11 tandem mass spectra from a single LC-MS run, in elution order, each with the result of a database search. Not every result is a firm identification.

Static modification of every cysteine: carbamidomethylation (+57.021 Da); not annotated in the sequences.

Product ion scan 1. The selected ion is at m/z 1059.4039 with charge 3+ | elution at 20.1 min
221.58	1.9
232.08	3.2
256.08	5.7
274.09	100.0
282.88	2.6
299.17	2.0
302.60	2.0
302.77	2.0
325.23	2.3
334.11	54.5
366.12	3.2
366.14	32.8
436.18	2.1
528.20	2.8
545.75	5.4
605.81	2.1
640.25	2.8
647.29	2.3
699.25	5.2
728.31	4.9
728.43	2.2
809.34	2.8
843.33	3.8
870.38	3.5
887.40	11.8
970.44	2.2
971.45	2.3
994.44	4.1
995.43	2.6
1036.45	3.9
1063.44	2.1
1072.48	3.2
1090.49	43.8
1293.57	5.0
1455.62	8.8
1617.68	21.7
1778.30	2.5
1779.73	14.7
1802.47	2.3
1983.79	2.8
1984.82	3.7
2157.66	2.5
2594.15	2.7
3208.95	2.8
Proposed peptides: unidentified

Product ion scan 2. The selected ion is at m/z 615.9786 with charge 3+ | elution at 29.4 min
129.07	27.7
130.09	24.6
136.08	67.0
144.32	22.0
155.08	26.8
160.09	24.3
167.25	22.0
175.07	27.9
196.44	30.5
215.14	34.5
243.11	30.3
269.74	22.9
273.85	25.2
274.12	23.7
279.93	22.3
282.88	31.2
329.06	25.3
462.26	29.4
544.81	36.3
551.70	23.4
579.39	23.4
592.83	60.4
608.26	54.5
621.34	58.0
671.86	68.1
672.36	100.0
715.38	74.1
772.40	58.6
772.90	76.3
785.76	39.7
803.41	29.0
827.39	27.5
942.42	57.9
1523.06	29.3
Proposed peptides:
1. SSQNSTGPPAASRPVFSR (prob. 90%)
From protein: Phosphatidylinositol transfer protein cytoplasmic 1b (pitpnc1b, A0A671XKD9)
Stretches of unproven order: P8-R18
Explained peaks: 672.36 y13 2+ 13C, 772.90 y15 2+ 13C, 715.38 y14 2+, 671.86 y13 2+, 592.83 y11 2+, 772.40 y15 2+, 621.34 y12 2+, 175.07 b2

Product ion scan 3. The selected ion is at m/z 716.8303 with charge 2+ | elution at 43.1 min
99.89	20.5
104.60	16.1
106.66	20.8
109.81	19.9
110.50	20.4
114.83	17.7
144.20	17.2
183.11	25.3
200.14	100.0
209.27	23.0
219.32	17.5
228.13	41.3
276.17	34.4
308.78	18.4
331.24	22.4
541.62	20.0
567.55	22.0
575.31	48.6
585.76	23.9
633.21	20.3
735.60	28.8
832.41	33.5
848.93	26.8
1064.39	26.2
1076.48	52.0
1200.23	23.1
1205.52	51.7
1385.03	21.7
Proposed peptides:
1. NLEEDEQAVETR (prob. 90%)
From protein: Trichohyalin-like (LOC115580185, A0A671TIU8)
Stretches of unproven order: N1-L2, E4-D5, E6-Q7, A8-E10, T11-R12
Explained peaks: 200.14 a2, 1076.48 y9, 1205.52 y10, 575.31 y5, 228.13 b2, 276.17 y2, 832.41 y7

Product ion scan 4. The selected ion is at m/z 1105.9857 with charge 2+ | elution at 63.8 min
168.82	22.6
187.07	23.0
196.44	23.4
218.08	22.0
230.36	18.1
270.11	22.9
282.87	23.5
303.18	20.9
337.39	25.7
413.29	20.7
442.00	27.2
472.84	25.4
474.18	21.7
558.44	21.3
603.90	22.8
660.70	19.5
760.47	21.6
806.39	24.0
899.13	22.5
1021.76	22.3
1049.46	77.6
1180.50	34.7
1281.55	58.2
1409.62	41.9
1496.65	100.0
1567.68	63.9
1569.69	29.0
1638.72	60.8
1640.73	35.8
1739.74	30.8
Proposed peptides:
1. VGEDATAASQTMSECEAGLQR (prob. 90%)
Stretches of unproven order: V1-T6, S13-L19, Q20-R21
Explained peaks: 1496.65 y13, 1049.46 y9, 1567.68 y14, 1638.72 y15, 1281.55 y11, 1409.62 y12, 1180.50 y10, 187.07 int(GE), 303.18 y2

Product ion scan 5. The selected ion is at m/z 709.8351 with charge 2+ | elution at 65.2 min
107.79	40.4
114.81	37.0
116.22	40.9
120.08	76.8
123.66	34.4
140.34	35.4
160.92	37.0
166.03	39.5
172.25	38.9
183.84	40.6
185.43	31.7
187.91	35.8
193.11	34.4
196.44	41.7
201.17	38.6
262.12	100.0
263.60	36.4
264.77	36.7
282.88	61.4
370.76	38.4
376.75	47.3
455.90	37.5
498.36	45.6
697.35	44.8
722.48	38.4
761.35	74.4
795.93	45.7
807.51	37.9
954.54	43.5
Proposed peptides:
1. FNLPGEPPESM[+15.9949]GK (prob. 60%)
2. anything else (prob. 40%)
Explained peaks: 262.12 b2, 120.08 immonium F, 761.35 y7, 697.35 y7-CH4SO

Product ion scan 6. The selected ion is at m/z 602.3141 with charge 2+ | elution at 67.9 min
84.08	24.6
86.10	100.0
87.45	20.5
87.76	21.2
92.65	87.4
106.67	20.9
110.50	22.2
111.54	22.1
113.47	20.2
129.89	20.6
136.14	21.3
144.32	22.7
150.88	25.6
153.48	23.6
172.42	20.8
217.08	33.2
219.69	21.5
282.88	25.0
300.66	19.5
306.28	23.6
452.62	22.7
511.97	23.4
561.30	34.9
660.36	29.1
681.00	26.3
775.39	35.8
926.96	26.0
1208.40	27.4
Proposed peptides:
1. ESIVDVEASVR (prob. 90%)
From protein: Aspartate--tRNA ligase, cytoplasmic (DARS1, A0A671XKG4)
Stretches of unproven order: E1-S2, I3-V4, E7-R11
Explained peaks: 86.10 immonium L/I, 775.39 y7, 561.30 y5, 217.08 b2, 660.36 y6

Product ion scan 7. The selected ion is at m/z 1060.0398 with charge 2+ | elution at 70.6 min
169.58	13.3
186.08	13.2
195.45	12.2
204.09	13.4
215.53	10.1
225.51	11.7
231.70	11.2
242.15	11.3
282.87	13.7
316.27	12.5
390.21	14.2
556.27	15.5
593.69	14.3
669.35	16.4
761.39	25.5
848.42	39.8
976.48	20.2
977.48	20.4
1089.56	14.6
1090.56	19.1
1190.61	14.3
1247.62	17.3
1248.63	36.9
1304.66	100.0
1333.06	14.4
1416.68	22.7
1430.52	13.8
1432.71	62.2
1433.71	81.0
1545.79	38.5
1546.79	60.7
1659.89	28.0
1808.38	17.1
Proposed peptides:
1. GSQTSLLQGGTLQSGGLSGSQR (prob. 90%)
From protein: Desmoglein-2-like (LOC115592030, A0A671UXE2)
Stretches of unproven order: G1-L6, G15-G19, S20-R22
Explained peaks: 1304.66 y14, 1433.71 y15 13C, 1432.71 y15, 1546.79 y16 13C, 848.42 y9, 1545.79 y16, 761.39 y8, 977.48 y10 13C, 976.48 y10, 1090.56 y11 13C, 1247.62 y13, 669.35 b7-H2O, 556.27 b6-H2O, 1089.56 y11, 1190.61 y12, 390.21 y3, 242.15 int(LQ)

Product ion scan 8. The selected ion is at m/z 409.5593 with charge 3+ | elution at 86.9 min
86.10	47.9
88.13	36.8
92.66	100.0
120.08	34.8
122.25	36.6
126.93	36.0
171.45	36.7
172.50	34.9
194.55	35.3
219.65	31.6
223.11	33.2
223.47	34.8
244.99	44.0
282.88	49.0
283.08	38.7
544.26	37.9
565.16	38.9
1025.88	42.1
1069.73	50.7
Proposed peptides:
1. RTLPSKHMEK (prob. 45%)
2. anything else (prob. 55%)
Explained peaks: 86.10 immonium L/I, 544.26 y4

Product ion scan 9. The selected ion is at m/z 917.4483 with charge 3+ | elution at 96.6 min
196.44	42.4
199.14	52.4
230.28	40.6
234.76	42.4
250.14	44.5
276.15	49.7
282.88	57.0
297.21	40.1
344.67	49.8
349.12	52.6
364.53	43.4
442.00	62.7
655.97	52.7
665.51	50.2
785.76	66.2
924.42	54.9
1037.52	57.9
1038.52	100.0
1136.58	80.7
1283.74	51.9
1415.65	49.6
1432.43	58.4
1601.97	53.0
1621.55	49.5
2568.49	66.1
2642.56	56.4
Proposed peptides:
1. VVTNFNSAHDTNSNLVIEQYIDEK (prob. 90%)
From protein: Protein-glutamine gamma-glutamyltransferase 2 (TGM2, A0A671XK09)
Stretches of unproven order: T3-N6, S7-L15, E18-D22, E23-K24
Explained peaks: 1038.52 y18 2+, 1136.58 y9, 1037.52 y8, 924.42 y7, 199.14 b2, 276.15 y2

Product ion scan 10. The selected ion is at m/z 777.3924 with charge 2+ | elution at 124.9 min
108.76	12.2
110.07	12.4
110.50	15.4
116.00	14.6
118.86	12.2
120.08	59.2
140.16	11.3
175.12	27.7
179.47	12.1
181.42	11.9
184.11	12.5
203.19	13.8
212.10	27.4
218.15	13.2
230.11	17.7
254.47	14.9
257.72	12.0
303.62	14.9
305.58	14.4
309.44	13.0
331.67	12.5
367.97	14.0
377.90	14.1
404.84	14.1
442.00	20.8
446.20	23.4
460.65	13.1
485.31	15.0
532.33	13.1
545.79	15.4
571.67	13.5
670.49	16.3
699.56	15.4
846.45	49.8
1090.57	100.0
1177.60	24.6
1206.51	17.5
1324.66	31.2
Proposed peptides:
1. QTFSPFGQIMEIR (prob. 90%)
Stretches of unproven order: Q1-T2, P5-F6, G7-I12
Explained peaks: 1090.57 y9, 120.08 immonium F, 846.45 y7, 1324.66 y11, 175.12 y1, 212.10 b2-H2O, 1177.60 y10, 446.20 b4-H2O, 230.11 b2, 545.79 y9 2+

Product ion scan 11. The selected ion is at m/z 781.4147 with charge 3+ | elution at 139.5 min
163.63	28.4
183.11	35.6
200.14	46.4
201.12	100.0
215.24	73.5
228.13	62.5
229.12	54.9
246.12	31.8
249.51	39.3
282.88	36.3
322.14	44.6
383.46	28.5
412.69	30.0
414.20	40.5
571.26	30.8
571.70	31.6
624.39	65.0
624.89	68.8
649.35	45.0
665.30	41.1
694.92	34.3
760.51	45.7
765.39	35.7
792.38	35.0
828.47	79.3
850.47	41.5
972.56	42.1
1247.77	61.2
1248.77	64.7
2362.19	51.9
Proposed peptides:
1. DLGQCISYASPGPHVFLVIIR (prob. 90%)
From protein: GTPase IMAP family member 7-like (LOC115591705, A0A671V9X4)
Stretches of unproven order: D1-L2, G3-Q4, C5-I6, S7-S10, P11-V15, F16-R21
Explained peaks: 201.12 a2, 828.47 y15 2+, 624.89 y11 2+ 13C, 624.39 y11 2+, 1248.77 y11 13C, 1247.77 y11, 229.12 b2, 760.51 y6, 322.14 int(SYA), 414.20 b4

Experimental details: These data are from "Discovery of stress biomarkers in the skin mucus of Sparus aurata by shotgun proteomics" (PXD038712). The sample material stems from Sparus aurata. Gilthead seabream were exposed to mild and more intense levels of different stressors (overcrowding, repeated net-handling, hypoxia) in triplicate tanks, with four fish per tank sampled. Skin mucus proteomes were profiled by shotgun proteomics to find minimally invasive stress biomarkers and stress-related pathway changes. Sample details: material: skin mucus; treatment: hypoxia. Proteins were subjected to digestion with trypsin. The instrument used was Q Exactive.